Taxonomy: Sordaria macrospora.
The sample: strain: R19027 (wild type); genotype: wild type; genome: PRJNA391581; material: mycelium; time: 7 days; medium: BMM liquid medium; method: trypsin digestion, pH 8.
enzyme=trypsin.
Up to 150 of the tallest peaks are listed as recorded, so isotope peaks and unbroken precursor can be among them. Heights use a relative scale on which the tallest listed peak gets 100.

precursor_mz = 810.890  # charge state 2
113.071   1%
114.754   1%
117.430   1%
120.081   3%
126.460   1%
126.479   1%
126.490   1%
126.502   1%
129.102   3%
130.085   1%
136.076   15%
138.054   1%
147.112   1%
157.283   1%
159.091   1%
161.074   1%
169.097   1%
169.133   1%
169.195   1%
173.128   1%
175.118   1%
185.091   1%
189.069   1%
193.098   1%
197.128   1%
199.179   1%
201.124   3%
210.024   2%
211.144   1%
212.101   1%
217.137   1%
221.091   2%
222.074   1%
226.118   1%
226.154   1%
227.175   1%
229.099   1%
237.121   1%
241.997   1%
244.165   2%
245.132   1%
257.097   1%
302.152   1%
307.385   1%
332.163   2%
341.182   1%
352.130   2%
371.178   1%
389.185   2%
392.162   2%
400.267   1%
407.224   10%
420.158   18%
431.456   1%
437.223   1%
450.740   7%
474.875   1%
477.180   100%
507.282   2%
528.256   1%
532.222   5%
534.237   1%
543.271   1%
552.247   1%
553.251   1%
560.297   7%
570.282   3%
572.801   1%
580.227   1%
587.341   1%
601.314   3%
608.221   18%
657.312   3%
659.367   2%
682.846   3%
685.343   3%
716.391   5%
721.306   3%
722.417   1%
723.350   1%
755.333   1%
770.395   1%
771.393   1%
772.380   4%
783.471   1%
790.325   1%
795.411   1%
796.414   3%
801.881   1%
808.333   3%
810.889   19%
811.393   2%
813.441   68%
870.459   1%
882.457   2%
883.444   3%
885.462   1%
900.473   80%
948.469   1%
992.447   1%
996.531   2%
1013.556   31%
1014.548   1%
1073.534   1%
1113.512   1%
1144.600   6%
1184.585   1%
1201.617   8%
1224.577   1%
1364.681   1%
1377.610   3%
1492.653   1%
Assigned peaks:
* 147.112 = y1+ +K
* 244.165 = y2+ +P
* 400.267 = y3+ +R
* 560.297 = y4+ +C(cam)
* 659.367 = y5+ +V
* 716.391 = y6+ +G
* 813.441 = y7+ +P
* 407.224 = y7++
* 900.473 = y8+ +S
* 450.740 = y8++
* 1013.556 = y9+ +I
* 507.282 = y9++
* 1144.600 = y10+ +M
* 572.801 = y10++
* 1201.617 = y11+ +G
* 601.314 = y11++
* 1364.681 = y12+ +Y
* 682.846 = y12++
* 257.097 = b2+ +C(pyrocam)I
* 420.158 = b3+ +Y
* 477.180 = b4+ +G
* 608.221 = b5+ +M
* 721.306 = b6+ +I
* 808.333 = b7+ +S
* 1377.610 = b12+
* 129.102 = y1-H2O+
* 130.085 = y1-NH3+
* 226.154 = y2-H2O+
* 543.271 = y4-NH3+
* 796.414 = y7-NH3+
* 882.457 = y8-H2O+
* 883.444 = y8-NH3+
* 996.531 = y9-NH3+
* 1184.585 = y11-NH3+
* 790.325 = b7-H2O+
* 229.099 = a2+
* 392.162 = a3+
* 580.227 = a5+
* 801.881 = precursor-H2O++
* 810.889 = precursor++
* 161.074 = GM-CO internal
* 173.128 = IS-CO internal
* 185.091 = SP internal
* 189.069 = GM internal
* 193.098 = YG-CO internal
* 201.124 = IS internal
* 217.137 = MI-CO internal
* 221.091 = YG internal
* 245.132 = MI internal
* 302.152 = GMI internal
* 332.163 = MIS internal
* 341.182 = SPGV internal
* 352.130 = YGM internal
* 389.185 = GMIS internal
* 570.282 = PGVC(cam)R internal
* 136.076 = Y immonium
* 811.393 = precursor++ iso1
Candidates:
1. C(pyrocam)IYGMISPGVC(cam)RPK, 75%
Observed mass: 1619.765 Da